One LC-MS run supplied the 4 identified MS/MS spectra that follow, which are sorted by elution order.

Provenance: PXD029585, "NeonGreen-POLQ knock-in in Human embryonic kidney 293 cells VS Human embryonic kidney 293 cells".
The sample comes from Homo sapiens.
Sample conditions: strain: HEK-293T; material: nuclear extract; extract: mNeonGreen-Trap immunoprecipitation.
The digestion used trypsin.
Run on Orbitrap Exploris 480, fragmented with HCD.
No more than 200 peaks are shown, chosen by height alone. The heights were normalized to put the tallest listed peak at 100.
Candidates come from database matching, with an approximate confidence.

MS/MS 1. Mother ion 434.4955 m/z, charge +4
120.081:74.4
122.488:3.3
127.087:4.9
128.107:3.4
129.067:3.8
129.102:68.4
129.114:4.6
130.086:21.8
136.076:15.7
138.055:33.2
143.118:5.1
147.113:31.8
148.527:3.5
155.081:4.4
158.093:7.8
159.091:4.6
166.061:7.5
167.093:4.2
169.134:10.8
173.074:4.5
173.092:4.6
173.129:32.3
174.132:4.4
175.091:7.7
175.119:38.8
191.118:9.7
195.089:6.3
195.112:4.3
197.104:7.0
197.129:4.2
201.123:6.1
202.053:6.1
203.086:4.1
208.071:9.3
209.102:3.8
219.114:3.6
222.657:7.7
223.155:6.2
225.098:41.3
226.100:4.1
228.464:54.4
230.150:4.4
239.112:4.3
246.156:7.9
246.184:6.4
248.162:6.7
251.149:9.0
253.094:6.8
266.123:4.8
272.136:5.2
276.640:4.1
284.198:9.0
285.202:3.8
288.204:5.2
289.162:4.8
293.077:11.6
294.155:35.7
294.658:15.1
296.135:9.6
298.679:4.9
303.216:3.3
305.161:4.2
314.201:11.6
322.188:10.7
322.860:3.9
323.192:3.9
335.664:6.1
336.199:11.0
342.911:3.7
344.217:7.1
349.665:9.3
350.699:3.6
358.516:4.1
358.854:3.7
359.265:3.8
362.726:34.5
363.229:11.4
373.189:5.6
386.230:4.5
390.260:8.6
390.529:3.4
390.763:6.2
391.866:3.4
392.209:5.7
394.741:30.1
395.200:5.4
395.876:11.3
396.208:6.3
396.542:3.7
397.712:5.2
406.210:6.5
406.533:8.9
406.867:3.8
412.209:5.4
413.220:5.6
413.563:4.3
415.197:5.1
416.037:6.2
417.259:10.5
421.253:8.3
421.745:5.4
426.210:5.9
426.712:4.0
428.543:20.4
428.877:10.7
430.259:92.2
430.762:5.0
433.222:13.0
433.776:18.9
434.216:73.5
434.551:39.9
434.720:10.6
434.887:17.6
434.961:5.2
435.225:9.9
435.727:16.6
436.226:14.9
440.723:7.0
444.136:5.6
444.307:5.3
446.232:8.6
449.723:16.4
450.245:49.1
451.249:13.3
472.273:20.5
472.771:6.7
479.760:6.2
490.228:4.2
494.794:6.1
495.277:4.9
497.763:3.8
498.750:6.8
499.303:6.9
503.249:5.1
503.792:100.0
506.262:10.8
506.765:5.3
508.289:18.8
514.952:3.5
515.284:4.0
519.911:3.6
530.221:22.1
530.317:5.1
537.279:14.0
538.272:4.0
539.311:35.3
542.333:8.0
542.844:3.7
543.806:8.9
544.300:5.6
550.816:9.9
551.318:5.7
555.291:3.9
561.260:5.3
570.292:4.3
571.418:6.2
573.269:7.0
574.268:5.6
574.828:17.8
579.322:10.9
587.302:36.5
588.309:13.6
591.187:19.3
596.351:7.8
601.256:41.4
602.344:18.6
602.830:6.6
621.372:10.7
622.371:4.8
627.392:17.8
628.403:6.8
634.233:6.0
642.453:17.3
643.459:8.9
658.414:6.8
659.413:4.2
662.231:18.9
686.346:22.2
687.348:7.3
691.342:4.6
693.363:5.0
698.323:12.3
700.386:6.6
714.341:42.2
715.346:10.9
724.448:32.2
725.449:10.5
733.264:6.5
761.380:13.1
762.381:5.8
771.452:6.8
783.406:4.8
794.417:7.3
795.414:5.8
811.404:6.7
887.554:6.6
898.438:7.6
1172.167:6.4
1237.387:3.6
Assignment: SLTRDTSHIPPLNRK, probability 90%
Residues the ladder does not order: S1-L2, T3-S7, P11-L12
Peak labels:
129.102  y1-H2O
129.114  Imm-R
130.086  y1-NH3
147.113  y1
173.129  a2
174.132  a2 13C
201.123  b2
285.202  y2-H2O
303.216  y2
314.201  y5++
362.726  y6++
363.229  y6++ 13C
417.259  y3
449.723  b8++
506.262  b9++
506.765  b9++ 13C
555.291  b5-H2O
627.392  y5
724.448  y6
725.449  y6 13C
761.380  b7
762.381  b7 13C
898.438  b8
Probable co-eluting peptide: SHAVLLVK, charge 2, m/z 433.78; its peaks: b2 225.098, b3 296.135, y3 359.265, b5 508.289, y5 571.418, b6 621.372, y6 642.453

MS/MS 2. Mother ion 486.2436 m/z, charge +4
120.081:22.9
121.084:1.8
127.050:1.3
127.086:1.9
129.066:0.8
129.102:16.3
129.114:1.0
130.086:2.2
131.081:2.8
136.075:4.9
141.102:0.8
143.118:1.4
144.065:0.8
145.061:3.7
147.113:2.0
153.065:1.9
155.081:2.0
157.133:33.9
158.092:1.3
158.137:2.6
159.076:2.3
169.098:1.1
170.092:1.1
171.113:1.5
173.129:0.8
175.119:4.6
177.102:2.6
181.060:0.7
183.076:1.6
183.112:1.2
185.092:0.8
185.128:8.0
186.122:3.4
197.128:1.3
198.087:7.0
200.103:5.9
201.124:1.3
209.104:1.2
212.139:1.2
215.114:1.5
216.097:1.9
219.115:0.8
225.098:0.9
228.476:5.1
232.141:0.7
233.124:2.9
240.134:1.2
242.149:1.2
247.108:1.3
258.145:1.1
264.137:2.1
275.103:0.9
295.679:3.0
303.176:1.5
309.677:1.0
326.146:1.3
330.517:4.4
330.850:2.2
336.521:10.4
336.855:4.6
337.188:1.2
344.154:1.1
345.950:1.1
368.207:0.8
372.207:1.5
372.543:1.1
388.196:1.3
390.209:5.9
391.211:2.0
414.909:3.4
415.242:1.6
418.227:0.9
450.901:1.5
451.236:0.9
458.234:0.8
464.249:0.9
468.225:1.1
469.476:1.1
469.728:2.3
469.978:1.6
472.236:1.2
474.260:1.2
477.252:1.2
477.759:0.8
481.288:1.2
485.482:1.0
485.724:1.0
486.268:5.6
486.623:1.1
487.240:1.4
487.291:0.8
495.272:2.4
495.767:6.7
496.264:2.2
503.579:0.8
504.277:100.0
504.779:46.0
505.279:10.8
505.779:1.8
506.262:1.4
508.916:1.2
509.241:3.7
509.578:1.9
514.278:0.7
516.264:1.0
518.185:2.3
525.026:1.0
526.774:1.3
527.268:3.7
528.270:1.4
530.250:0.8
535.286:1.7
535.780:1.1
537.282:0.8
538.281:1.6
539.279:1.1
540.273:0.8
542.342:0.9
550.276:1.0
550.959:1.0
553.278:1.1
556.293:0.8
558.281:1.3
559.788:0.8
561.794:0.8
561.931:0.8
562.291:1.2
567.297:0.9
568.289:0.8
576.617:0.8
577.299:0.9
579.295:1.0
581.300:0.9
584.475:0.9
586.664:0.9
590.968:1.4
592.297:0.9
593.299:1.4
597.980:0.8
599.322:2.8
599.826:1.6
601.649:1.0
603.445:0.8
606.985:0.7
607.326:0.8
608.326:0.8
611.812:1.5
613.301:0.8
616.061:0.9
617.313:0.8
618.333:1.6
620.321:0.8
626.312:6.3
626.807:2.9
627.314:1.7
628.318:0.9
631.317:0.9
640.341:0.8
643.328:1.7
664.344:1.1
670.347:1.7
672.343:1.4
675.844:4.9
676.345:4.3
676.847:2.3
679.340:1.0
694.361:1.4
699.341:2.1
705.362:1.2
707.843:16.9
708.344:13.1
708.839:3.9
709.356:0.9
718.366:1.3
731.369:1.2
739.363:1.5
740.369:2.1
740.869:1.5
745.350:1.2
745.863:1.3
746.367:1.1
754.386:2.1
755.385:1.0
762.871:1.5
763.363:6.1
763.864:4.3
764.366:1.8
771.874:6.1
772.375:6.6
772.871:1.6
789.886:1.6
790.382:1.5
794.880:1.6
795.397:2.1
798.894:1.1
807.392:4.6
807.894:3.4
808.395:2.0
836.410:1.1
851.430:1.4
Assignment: ALGSAQYEDPRNLHSAGR, probability 99%
Residues the ladder does not order: A1-L2, P10-L13
Peak labels:
127.050  GS-H2O internal
129.066  AG internal
129.114  Imm-R
131.081  SA-CO internal
136.075  Imm-Y
143.118  LG-CO internal
145.061  GS internal
157.133  a2
158.092  y1-NH3
158.137  a2 13C
159.076  SA internal
171.113  LG internal
175.119  y1
185.128  b2
198.087  GSA-H2O internal
200.103  AQ internal
215.114  y2-NH3
216.097  GSA internal
225.098  HS internal
232.141  y2
240.134  LGS-H2O internal
242.149  b3
258.145  LGS internal
264.137  y5++
303.176  y3
336.521  y9+++
336.855  y9+++ 13C
337.188  y9+++ 13C2
344.154  GSAQ internal
368.207  PRN internal
390.209  y4
391.211  y4 13C
472.236  y12+++
481.288  PRNL internal
495.272  y9-H2O++
495.767  y9-NH3++
496.264  y9-NH3++ 13C
504.277  y9++
504.779  y9++ 13C
505.279  y9++ 13C2
505.779  y9++ 13C3
527.268  y5
528.270  y5 13C
553.278  y10-NH3++
561.794  y10++
617.313  y11-H2O++
626.312  y11++
699.341  b13-H2O++
707.843  y12++
708.344  y12++ 13C
762.871  y13-H2O++
763.363  y13-NH3++
763.864  y13-NH3++ 13C
764.366  y13-NH3++ 13C2
771.874  y13++
772.375  y13++ 13C
772.871  y13++ 13C2
807.392  y14++
807.894  y14++ 13C
808.395  y14++ 13C2

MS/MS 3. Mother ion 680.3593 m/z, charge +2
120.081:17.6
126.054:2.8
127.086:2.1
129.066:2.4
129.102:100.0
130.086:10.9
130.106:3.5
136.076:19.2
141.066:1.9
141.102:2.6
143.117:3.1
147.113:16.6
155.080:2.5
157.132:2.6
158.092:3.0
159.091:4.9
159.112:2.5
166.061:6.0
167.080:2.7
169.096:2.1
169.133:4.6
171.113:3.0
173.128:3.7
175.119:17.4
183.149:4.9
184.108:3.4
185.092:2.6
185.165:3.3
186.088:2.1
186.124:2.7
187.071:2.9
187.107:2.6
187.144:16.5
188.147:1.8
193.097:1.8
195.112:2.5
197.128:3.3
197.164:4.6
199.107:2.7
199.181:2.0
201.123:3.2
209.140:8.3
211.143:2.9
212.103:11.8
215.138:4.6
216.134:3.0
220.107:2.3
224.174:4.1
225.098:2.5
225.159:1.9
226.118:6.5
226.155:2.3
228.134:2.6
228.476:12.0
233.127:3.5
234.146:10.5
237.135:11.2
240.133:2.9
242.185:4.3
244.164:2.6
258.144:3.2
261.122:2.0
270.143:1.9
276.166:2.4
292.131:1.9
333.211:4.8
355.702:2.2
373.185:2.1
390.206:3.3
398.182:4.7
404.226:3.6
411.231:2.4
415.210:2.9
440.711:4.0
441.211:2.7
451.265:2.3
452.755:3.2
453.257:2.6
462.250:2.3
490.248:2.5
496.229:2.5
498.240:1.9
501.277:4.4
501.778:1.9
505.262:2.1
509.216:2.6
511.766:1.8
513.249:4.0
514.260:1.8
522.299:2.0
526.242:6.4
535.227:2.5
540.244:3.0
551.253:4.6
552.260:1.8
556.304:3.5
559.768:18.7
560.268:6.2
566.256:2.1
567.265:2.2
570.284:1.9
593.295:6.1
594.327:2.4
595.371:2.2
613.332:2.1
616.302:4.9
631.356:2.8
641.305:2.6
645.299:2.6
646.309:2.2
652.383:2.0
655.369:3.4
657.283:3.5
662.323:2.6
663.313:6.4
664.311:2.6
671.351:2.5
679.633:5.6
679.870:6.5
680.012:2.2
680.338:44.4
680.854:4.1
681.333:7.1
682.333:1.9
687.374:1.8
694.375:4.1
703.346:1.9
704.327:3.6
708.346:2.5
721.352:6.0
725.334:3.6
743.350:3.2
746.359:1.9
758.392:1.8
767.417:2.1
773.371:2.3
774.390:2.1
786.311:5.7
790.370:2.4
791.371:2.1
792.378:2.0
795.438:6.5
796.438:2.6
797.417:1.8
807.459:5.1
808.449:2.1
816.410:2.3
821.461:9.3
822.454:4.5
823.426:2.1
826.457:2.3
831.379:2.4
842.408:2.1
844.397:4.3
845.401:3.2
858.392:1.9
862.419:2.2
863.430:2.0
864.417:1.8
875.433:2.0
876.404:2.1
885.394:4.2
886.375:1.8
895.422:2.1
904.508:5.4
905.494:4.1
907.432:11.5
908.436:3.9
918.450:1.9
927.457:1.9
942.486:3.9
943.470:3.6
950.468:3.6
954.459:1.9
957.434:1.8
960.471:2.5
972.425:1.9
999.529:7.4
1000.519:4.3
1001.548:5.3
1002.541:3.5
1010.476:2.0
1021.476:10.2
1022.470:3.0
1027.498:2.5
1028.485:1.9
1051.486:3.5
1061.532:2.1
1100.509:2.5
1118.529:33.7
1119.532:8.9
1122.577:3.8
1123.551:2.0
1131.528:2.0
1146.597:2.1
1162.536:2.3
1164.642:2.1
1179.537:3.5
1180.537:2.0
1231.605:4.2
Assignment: KLPNWQMEVSK, probability 99%
Residues the ladder does not order: none
Peak labels:
129.102  y1-H2O
130.086  y1-NH3
130.106  y1-H2O 13C
147.113  y1
159.091  Imm-W
216.134  y2-H2O
224.174  b2-H2O
225.159  b2-NH3
234.146  y2
242.185  b2
333.211  y3
398.182  PNW internal
462.250  y4
514.260  b8++
526.242  PNWQ internal
551.253  y9-NH3++
559.768  y9++
560.268  y9++ 13C
593.295  y5
616.302  y10++
657.283  PNWQM internal
671.351  precursor-H2O++
703.346  y6-H2O
704.327  y6-NH3
721.352  y6
767.417  b6
907.432  y7
908.436  y7 13C
1010.476  b8-NH3
1021.476  y8
1027.498  b8
1100.509  y9-H2O
1118.529  y9
1119.532  y9 13C
1231.605  y10
Probable co-eluting peptide: NNRQPYAVSELAGHQTSAESWGTGR, charge 4, m/z 679.83; its peaks: y1 175.119, y4 390.206, b4 513.249, b6 773.371, b8 943.470, y11 1179.537

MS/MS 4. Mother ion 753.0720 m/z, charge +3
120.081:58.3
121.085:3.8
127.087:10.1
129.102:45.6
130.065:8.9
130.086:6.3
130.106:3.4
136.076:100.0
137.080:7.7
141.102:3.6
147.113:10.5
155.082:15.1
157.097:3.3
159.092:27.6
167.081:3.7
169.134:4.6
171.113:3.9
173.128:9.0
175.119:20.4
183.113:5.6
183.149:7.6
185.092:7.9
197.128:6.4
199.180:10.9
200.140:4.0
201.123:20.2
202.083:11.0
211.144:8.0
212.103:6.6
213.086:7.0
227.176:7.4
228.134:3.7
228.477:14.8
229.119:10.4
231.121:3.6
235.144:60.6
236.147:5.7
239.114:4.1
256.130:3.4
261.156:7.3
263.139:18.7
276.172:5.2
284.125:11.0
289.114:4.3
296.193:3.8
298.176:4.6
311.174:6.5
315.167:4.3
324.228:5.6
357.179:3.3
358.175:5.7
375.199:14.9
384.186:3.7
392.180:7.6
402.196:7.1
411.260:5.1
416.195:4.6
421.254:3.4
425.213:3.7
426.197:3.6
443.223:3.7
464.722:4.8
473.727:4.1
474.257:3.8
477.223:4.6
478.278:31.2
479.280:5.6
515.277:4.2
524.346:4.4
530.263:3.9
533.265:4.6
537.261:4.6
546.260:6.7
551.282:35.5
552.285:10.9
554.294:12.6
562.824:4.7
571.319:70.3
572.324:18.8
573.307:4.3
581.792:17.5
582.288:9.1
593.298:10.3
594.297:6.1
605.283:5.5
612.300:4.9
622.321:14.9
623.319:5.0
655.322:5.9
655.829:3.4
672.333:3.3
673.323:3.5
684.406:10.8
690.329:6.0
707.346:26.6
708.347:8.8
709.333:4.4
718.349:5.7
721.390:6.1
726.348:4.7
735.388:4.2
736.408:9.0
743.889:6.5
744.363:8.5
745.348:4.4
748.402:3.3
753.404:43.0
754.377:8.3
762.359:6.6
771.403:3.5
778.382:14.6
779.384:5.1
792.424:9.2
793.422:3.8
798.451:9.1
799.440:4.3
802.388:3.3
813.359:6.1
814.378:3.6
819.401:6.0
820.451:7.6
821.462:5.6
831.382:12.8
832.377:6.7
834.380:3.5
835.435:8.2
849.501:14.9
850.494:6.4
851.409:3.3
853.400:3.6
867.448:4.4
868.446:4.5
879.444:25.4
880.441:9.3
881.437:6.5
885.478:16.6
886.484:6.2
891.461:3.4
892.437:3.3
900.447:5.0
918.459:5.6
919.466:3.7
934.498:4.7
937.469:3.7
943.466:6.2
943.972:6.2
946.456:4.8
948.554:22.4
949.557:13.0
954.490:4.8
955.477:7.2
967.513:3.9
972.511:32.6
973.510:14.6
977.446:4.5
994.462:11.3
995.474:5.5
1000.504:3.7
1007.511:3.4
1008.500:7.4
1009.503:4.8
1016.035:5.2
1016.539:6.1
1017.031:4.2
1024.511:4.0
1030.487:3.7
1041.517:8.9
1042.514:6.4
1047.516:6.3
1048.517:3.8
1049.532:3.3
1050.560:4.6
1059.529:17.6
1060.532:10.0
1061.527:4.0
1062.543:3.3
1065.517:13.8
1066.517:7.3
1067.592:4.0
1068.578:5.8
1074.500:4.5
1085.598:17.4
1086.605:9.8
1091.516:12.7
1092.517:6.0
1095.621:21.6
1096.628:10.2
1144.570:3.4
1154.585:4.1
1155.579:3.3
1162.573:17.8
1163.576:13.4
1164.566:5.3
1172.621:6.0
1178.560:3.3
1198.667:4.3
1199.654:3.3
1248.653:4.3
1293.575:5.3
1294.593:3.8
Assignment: LSNSSSSVSPLILSSNLPVNNK, probability 99%
Residues the ladder does not order: L1-S2, S5-V8, S9-P10, P18-V19
Peak labels:
129.102  y1-H2O
130.086  y1-NH3
130.106  y1-H2O 13C
147.113  y1
173.128  a2
183.113  b2-H2O
201.123  b2
261.156  y2
289.114  SNS internal
298.176  SPL internal
311.174  PVN internal
315.167  b3
324.228  PLI internal
358.175  y3-NH3
375.199  y3
384.186  b4-H2O
402.196  b4
411.260  SPLI internal
425.213  PVNN internal
524.346  PLILS internal
554.294  y5-NH3
571.319  y5
572.324  y5 13C
684.406  y6
744.363  b8-H2O
745.348  b8-NH3
762.359  b8
798.451  y7
831.382  b9-H2O
868.446  y8-NH3
885.478  y8
886.484  y8 13C
946.456  b10
954.490  y9-H2O
955.477  y9-NH3
972.511  y9
973.510  y9 13C
1041.517  b11-H2O
1042.514  b11-H2O 13C
1059.529  b11
1060.532  b11 13C
1061.527  b11 13C2
1067.592  y10-H2O
1068.578  y10-NH3
1085.598  y10
1086.605  y10 13C
1154.585  b12-H2O
1155.579  b12-H2O 13C
1172.621  b12
1198.667  y11
Probable co-eluting peptide: YVEVFKSNNVEMDWVLKHTGPNSPDTANDGFVR, charge 5, m/z 753.97; its peaks: y1 175.119, b2 263.139, b3 392.180, y3 421.254, y4 478.278, y6 707.346, y7 778.382, y9 994.462, y10 1091.516